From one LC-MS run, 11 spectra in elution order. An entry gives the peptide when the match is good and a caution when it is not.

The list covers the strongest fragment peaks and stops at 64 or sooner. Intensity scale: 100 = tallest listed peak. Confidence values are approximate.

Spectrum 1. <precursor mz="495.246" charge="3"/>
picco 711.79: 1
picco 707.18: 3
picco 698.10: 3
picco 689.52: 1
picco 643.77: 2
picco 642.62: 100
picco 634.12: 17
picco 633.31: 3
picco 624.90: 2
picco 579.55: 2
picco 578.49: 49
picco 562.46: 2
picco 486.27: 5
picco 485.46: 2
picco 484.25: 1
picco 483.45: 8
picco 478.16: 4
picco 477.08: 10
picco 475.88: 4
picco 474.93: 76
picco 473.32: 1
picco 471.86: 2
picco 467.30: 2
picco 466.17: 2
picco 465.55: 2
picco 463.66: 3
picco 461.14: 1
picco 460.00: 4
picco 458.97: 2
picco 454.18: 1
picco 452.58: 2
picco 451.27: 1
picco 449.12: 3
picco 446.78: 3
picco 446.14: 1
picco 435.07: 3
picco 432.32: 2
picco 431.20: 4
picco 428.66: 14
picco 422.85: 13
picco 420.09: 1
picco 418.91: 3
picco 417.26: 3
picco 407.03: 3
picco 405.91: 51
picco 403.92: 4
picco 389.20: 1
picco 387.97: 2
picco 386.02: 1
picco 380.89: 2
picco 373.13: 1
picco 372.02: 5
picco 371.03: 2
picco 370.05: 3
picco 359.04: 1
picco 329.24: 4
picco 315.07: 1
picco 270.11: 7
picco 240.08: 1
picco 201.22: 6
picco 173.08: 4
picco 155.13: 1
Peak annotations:
578.49 → y10++
642.62 → y11++
428.66 → y11+++
201.22 → b2
329.24 → b3
422.85 → y11-H2O+++
173.08 → a2
Best hit: AEQYTNSQGTTRK
ID confidence: high, 95%
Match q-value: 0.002

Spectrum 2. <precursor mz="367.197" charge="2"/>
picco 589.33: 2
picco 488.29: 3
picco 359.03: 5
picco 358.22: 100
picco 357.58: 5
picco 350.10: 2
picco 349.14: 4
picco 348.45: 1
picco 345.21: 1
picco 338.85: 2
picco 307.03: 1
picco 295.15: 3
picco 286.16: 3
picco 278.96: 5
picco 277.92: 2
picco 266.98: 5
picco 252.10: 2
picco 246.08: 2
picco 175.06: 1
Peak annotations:
175.06 → y1
295.15 → y5++
286.16 → y5-H2O++
358.22 → precursor-H2O++
Best hit: SGTELAR
ID confidence: very high, 99%
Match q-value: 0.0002

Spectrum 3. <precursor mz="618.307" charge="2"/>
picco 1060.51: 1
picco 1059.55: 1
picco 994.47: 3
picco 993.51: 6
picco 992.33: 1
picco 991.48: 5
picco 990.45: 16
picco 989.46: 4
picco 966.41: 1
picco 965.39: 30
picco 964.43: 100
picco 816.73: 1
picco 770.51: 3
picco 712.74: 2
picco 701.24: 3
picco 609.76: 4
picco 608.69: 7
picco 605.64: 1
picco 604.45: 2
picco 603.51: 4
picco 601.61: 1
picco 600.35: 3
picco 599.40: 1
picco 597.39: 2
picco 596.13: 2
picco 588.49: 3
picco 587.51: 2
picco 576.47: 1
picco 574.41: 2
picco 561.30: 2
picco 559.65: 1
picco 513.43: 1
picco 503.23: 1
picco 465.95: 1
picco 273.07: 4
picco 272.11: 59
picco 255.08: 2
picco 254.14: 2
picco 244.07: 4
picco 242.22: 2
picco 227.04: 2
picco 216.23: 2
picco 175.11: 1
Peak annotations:
175.11 → y1
272.11 → y2
244.07 → b2
964.43 → b8
254.14 → y2-H2O
255.08 → y2-NH3
227.04 → b2-NH3
561.30 → a5
965.39 → b8 isotope
Best hit: RSEESLFDPR
ID confidence: high, 85%
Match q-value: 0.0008

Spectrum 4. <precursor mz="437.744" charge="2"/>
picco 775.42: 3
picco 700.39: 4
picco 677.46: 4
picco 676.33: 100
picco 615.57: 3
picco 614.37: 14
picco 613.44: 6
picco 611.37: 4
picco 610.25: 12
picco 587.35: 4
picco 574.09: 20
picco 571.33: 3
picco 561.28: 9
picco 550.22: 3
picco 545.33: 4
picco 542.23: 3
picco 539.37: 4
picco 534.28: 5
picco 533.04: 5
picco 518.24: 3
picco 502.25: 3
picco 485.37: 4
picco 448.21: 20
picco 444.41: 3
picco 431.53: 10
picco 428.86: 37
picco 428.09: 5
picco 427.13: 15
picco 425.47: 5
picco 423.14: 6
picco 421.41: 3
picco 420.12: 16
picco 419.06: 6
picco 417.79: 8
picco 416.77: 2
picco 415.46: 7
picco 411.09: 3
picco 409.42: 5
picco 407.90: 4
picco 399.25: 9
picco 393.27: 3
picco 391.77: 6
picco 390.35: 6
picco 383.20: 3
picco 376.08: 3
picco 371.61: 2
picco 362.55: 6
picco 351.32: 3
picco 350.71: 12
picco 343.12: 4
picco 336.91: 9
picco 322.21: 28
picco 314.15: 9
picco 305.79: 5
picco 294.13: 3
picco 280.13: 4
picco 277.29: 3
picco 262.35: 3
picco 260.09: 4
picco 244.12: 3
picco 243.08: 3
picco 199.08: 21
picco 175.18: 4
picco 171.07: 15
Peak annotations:
175.18 → y1
448.21 → y3
561.28 → y4
676.33 → y5
775.42 → y6
199.08 → b2
314.15 → b3
427.13 → b4
613.44 → b5
700.39 → b6
244.12 → y2-H2O
171.07 → a2
399.25 → a4
428.86 → precursor-H2O++
428.09 → b4 isotope
677.46 → y5 isotope
Best hit: VVDIWSR
ID confidence: very high, 99%
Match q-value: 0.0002

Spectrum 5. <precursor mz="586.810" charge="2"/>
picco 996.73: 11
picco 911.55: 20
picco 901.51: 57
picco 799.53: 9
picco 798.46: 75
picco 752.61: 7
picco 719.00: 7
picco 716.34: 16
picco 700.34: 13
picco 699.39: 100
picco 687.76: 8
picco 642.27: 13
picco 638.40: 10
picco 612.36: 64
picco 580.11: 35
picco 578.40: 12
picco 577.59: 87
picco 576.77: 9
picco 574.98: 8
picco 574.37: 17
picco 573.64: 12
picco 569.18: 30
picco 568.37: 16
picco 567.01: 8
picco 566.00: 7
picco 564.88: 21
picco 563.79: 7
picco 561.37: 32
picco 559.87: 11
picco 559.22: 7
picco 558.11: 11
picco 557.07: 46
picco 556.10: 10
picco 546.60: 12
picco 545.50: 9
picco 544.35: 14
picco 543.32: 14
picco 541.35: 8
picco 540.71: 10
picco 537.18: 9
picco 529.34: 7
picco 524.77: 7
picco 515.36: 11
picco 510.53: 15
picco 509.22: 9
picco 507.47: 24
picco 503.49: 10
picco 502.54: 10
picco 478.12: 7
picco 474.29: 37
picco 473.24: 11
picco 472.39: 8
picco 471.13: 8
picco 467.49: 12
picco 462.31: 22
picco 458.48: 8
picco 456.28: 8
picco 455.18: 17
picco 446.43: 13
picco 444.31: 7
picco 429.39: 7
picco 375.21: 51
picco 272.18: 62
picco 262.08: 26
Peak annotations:
272.18 → y2
515.36 → y5
612.36 → y6
699.39 → y7
798.46 → y8
911.55 → y9
262.08 → b2
375.21 → b3
474.29 → b4
561.37 → b5
901.51 → b9
543.32 → b5-H2O
577.59 → precursor-H2O++
700.34 → y7 isotope
799.53 → y8 isotope
Best hit: FNIVSPGADPR
ID confidence: very high, 99%
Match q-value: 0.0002

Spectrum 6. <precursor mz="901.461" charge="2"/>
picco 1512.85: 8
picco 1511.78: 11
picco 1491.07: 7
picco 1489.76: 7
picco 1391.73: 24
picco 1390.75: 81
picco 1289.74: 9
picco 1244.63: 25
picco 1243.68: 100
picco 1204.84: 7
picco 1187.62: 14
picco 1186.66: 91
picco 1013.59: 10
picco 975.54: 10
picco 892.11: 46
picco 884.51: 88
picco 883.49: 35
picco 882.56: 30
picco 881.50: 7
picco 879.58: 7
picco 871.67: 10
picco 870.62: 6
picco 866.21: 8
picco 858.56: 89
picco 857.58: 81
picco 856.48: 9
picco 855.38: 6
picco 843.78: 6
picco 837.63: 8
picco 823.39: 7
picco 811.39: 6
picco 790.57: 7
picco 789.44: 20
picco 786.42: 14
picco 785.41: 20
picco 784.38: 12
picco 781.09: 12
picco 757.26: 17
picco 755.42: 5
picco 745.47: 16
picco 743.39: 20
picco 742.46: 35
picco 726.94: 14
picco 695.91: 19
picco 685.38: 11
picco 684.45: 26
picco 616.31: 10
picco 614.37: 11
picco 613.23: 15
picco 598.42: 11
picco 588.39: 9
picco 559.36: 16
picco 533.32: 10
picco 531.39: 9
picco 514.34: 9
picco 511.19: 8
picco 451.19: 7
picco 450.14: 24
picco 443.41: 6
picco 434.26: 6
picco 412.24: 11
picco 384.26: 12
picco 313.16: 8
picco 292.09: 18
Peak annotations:
533.32 → y5
789.44 → y8
975.54 → y10
1186.66 → y12
1243.68 → y13
1390.75 → y14
695.91 → y14++
1489.76 → y15
745.47 → y15++
781.09 → y16++
837.63 → y17++
866.21 → y18++
313.16 → b4
412.24 → b5
559.36 → b6
616.31 → b7
1013.59 → b11
1511.78 → b16
598.42 → b7-H2O
881.50 → b10-NH3
384.26 → a5
531.39 → a6
588.39 → a7
870.62 → a10
892.11 → precursor-H2O++
790.57 → y8 isotope
1187.62 → y12 isotope
1244.63 → y13 isotope
1391.73 → y14 isotope
1512.85 → b16 isotope
Best hit: AGIAVFGPNADGAQLEGSK
ID confidence: very high, 99%
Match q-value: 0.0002

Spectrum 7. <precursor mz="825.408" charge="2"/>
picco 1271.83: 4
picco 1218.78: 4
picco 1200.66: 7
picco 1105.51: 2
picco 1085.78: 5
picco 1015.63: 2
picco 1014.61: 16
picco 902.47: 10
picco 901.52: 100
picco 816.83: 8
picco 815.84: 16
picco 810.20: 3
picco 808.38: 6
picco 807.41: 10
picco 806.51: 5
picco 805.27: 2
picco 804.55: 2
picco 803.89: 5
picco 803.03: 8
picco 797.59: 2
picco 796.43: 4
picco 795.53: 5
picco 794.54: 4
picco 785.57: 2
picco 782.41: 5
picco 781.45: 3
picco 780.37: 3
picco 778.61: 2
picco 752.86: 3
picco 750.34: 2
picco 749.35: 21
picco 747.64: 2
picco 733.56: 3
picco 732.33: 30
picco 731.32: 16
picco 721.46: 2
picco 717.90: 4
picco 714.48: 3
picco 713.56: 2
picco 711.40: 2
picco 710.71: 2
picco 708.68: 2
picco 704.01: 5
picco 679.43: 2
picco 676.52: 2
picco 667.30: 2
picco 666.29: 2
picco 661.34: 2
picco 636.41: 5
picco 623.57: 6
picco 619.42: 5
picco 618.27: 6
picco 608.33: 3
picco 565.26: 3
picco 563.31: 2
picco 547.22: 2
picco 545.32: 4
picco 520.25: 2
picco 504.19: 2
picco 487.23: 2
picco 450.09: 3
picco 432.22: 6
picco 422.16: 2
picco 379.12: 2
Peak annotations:
545.32 → y4
804.55 → y6
901.52 → y7
1014.61 → y8
1271.83 → y11
717.90 → y12++
565.26 → b5
749.35 → b7
1105.51 → b10
1218.78 → b11
618.27 → b6-H2O
731.32 → b7-H2O
732.33 → b7-NH3
422.16 → a4
608.33 → a6
750.34 → b7 isotope
902.47 → y7 isotope
1015.63 → y8 isotope
Best hit: NTYADALPQMIQER
ID confidence: very high, 99%
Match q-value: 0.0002

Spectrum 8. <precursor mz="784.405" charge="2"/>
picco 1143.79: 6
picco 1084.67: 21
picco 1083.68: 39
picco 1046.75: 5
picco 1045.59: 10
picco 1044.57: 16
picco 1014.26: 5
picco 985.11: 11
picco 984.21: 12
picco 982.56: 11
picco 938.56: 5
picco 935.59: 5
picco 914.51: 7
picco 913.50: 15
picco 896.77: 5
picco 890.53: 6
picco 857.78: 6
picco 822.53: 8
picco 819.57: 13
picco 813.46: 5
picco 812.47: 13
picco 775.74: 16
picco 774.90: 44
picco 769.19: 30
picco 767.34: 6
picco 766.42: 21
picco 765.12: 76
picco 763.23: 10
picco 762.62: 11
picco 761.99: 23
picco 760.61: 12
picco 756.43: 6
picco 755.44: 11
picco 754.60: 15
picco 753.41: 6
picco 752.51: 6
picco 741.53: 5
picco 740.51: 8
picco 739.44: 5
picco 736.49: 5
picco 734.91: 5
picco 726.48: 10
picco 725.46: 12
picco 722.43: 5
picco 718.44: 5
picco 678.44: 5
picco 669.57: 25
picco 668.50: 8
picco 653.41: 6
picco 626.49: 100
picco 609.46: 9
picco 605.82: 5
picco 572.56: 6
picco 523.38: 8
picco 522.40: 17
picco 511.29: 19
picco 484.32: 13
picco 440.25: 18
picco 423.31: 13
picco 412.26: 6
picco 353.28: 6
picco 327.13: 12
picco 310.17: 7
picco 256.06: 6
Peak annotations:
522.40 → y4
609.46 → y5
722.43 → y6
819.57 → y7
890.53 → y8
678.44 → b6
774.90 → precursor-H2O++
523.38 → y4 isotope
Best hit: LMGTM(+15.99)QAPISTFVR
ID confidence: moderate, 70%
Could also be: LM(+15.99)GTMQAPISTFVR, very low, 20%

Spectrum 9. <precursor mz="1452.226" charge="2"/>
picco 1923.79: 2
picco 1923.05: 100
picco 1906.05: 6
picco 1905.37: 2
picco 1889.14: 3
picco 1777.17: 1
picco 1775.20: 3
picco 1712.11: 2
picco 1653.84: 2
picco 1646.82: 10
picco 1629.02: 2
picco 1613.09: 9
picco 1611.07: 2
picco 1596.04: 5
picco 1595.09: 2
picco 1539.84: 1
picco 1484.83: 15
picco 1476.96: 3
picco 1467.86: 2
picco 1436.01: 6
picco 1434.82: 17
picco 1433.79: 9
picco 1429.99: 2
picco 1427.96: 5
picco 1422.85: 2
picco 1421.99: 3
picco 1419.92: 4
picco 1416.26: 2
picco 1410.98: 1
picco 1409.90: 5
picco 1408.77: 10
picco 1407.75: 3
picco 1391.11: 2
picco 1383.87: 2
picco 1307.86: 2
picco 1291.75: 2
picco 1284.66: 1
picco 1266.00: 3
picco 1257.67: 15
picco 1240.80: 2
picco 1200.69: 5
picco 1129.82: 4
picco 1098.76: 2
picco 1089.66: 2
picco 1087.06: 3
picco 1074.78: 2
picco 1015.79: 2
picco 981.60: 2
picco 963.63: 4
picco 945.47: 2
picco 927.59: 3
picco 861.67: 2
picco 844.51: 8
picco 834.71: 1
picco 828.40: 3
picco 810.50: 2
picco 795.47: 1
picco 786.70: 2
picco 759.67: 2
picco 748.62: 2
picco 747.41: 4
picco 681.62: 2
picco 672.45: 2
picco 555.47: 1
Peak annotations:
747.41 → y7
844.51 → y8
1015.79 → y10
1129.82 → y11
1200.69 → y12
1257.67 → y13
1427.96 → y15
1484.83 → y16
1613.09 → y17
1712.11 → y18
1923.05 → y20
981.60 → b9
1291.75 → b12
1419.92 → b13
1476.96 → b14
1646.82 → b16
1775.20 → b18
1889.14 → b19
672.45 → y6-H2O
1467.86 → y16-NH3
1906.05 → y20-NH3
963.63 → b9-H2O
1629.02 → b16-H2O
Best hit: VGYSTTVSWPNVQGGIGANGNPGMVEALK
ID confidence: high, 90%
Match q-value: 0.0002

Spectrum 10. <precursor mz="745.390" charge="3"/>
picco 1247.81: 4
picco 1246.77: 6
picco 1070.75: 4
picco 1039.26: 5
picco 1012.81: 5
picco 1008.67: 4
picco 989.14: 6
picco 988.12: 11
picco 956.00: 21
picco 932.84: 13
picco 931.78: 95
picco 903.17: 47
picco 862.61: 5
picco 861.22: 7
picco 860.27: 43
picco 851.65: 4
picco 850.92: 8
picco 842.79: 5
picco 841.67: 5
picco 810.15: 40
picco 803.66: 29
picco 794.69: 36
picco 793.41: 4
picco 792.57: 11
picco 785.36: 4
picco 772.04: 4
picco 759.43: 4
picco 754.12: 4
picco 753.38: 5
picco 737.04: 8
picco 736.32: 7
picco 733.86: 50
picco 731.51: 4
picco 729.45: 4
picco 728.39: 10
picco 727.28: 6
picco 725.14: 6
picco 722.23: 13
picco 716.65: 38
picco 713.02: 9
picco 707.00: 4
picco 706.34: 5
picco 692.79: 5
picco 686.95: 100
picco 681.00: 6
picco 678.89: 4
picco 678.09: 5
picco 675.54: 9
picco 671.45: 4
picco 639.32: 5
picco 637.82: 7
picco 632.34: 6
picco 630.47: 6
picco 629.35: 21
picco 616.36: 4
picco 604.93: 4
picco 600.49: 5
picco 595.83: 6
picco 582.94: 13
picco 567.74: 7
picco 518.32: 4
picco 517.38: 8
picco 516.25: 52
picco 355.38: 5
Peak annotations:
516.25 → y4
629.35 → y5
792.57 → y6
1008.67 → y8
582.94 → y9++
639.32 → y10++
753.38 → y12++
810.15 → y13++
903.17 → y14++
931.78 → y15++
988.12 → y16++
616.36 → b6
1070.75 → b10
722.23 → b13++
803.66 → b14++
860.27 → b15++
713.02 → b13-H2O++
794.69 → b14-H2O++
686.95 → y11-H2O++ or y17-H2O+++
517.38 → y4 isotope
630.47 → y5 isotope
793.41 → y6 isotope
Best hit: ASTLGWIDLLRESYIPEDR
ID confidence: very high, 99%
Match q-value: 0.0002

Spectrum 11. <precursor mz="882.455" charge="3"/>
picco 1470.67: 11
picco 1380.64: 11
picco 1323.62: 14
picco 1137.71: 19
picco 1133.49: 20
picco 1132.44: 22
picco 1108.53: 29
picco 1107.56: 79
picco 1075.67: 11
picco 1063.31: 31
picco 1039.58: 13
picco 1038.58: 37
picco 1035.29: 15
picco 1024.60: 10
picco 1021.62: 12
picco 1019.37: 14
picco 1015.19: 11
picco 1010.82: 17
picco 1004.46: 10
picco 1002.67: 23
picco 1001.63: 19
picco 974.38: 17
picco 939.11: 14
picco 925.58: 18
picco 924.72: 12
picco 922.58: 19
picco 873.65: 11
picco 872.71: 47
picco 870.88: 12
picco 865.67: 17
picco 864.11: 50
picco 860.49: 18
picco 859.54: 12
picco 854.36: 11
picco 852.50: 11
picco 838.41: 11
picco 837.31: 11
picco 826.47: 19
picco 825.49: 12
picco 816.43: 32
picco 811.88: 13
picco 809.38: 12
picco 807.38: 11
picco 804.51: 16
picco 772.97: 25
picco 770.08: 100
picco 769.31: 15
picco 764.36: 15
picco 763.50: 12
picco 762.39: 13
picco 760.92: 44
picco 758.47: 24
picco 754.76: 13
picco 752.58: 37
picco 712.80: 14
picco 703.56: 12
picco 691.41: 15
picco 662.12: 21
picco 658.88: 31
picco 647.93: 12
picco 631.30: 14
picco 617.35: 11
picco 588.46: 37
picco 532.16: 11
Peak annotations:
617.35 → y5
1107.56 → y9
1323.62 → y11
1470.67 → y12
804.51 → y13++
826.47 → b8
925.58 → b9
1038.58 → b10
588.46 → b11++
662.12 → b12++
712.80 → b13++
770.08 → b14++
1015.19 → b18++
1063.31 → b19++
762.39 → y6-H2O
1021.62 → b10-NH3
760.92 → b14-H2O++
924.72 → b17-H2O++
809.38 → b8-NH3 or b15-H2O++
1039.58 → b10 isotope
1108.53 → y9 isotope
Best hit: ALRDVAAEVLHFTDPETYPLMTR
ID confidence: high, 90%
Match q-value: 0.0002

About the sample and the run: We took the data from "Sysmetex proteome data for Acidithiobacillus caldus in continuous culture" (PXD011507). The biological material was derived from Acidithiobacillus caldus. Reference proteome of the acidophilic sulfur-oxidising bacterium Acidithiobacillus caldus grown axenically in continuous culture, part of a biomining project studying planktonic and biofilm cells of single and mixed acidophile cultures on chalcopyrite. Digested with trypsin. For these measurements the instrument was LTQ Orbitrap Elite and fragmentation was done by CID. Fragment m/z values are accurate only to about 0.5.